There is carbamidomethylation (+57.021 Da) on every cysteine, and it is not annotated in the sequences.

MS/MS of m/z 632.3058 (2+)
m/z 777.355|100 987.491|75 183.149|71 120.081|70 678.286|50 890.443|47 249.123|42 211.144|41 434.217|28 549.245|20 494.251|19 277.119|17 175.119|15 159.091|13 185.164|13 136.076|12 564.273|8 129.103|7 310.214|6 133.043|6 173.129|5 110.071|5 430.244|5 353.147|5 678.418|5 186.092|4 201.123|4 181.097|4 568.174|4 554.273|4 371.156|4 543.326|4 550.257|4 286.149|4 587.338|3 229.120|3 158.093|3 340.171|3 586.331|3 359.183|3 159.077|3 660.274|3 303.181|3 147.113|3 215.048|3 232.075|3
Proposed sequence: FEPLVEDMQR - 99%
Modifications: none | Formula: C55H86N14O18S | Protein match: Apolipoprotein E (APOE, P02649) | Species: Homo sapiens | Order taken from the database: F1-E2
Explained peaks:
- 175.119: y1
- 303.181: y2
- 434.217: y3
- 549.245: y4
- 678.286: y5
- 777.355: y6
- 890.443: y7
- 987.491: y8
- 494.251: y8 2+
- 277.119: b2
- 586.331: b5
- 158.093: y1-NH3
- 286.149: y2-NH3
- 660.274: y5-H2O
- 550.257: y9-NH3 2+
- 249.123: a2
- 183.149: internal PL-CO
- 201.123: internal VE-CO
- 211.144: internal PL
- 229.120: internal VE
- 310.214: internal PLV
- 120.081: F immonium

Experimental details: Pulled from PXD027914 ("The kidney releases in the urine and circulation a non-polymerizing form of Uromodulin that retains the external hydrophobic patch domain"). The sample was sourced from Homo sapiens. Experimental condition: material: urine; method: Orbitrap Exploris 480, FAIMS 3 compensation voltages, 180 min gradient. Protease for the digest: trypsin. Precursor fragmentation: HCD.